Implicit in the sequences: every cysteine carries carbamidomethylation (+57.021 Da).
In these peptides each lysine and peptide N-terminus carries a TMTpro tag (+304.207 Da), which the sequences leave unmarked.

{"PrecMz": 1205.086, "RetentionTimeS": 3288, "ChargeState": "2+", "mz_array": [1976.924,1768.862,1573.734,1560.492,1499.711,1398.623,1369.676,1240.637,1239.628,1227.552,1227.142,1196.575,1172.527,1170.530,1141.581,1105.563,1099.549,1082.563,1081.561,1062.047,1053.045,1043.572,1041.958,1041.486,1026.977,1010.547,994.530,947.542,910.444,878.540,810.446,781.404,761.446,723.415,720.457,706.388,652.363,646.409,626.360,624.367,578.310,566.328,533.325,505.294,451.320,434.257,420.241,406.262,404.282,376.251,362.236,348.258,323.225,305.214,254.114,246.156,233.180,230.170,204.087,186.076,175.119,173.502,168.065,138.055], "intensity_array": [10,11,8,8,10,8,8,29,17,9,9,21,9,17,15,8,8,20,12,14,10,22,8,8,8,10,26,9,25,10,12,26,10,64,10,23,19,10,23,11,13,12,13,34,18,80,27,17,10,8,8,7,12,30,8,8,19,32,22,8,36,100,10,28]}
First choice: EAFEEMEGTSPSSPPPSVAR (near certain, 99%)
Calculated mass: 2408.1490 Da; Matched intensity: 46%; Cleavages seen: 15 of 19; From protein: Tensin 1 (Tns1, A0A8I6A656); Residues: 1153-1172; Order taken from the database: P11-S12, P15-V18
Peak labels: {"y1": 175.119, "y2": 246.156, "y6": 626.360, "y7": 723.415, "y8": 810.446, "y10": 994.530, "y11": 1081.561, "y13": 1239.628, "y15": 1499.711, "b1": 434.257, "b2": 505.294, "b3": 652.363, "b4": 781.404, "b5": 910.444, "b6": 1041.486, "b7": 1170.530, "b8": 1227.552, "y7-17": 706.388, "a1": 406.262, "a3": 624.367, "precursor-17^2": 1196.575, "tag ion": 305.214}

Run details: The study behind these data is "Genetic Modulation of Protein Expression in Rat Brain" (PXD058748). Taxon: Rattus norvegicus. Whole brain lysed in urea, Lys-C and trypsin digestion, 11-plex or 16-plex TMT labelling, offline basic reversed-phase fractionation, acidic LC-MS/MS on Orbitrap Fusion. Conditions of this sample: material: whole brain. The peptides result from digestion with trypsin. Instrument: Orbitrap Fusion (fragmentation by HCD).